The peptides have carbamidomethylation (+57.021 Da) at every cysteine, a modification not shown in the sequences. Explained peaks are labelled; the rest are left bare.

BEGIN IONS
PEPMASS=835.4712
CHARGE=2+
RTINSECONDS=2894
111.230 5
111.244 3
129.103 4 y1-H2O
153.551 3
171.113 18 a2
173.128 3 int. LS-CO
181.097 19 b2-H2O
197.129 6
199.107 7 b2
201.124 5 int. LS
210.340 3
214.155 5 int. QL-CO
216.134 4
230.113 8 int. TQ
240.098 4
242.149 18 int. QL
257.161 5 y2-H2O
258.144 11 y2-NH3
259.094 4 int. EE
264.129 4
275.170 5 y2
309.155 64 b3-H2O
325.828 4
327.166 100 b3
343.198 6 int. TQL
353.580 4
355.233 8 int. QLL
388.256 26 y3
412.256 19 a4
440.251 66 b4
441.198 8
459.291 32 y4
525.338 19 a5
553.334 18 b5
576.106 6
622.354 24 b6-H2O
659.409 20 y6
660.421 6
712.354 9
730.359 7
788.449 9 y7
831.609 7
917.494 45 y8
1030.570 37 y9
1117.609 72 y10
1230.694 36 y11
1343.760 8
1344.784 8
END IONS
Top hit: PTQLLSIEESLALQK
Confidence: 99%
Alternative assignments: none found
PTMs: none | Formula: C74H128N18O25 | Mass error: -1.2 ppm | Intensity explained: 88% | Protein's organism: Homo sapiens | Neutral mass: 1668.928 Da

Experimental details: Taxonomy: Homo sapiens. Ion dissociation was performed by HCD.